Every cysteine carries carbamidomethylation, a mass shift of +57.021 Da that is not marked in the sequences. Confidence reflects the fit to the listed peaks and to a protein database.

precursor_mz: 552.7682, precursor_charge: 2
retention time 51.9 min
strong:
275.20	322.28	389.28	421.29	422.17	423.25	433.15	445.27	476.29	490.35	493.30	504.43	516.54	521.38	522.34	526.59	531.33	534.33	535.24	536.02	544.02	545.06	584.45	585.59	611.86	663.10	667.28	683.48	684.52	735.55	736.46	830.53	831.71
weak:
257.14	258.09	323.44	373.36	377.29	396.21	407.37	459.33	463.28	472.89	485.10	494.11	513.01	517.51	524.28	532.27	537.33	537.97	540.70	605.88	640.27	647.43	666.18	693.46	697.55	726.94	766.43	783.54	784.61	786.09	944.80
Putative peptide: CNFVYVFR
Probability correct: 0.99
Alternatives: none close
Mass error: -0.4 ppm | Intensity explained: 53% | Bonds covered: 6 of 7 | Protein match: Transmembrane glycoprotein NMB (LOC119868892, A0A8C0PKR3) | Residues: 211-218 | Taxon: Canis lupus | Neutral mass: 1103.522 Da
Ion assignments: 257.14 [b2-H2O], 275.20 [b2], 322.28 [y2], 421.29 [y3], 422.17 [b3], 423.25 [b3 M+1], 472.89 [y7++], 493.30 [a4], 521.38 [b4], 544.02 [precursor-H2O++], 584.45 [y4], 585.59 [y4 M+1], 667.28 [b5-NH3], 683.48 [y5], 684.52 [y5 M+1], 766.43 [b6-NH3], 783.54 [b6], 830.53 [y6], 831.71 [y6 M+1]

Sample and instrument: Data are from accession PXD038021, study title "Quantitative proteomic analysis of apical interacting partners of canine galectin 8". The specimen is from Canis lupus familiaris. The digest was prepared with trypsin. The measurements used LTQ Orbitrap Elite as the mass spectrometer and CID for fragmentation. Fragments were measured at unit resolution, so match them within 0.5 m/z.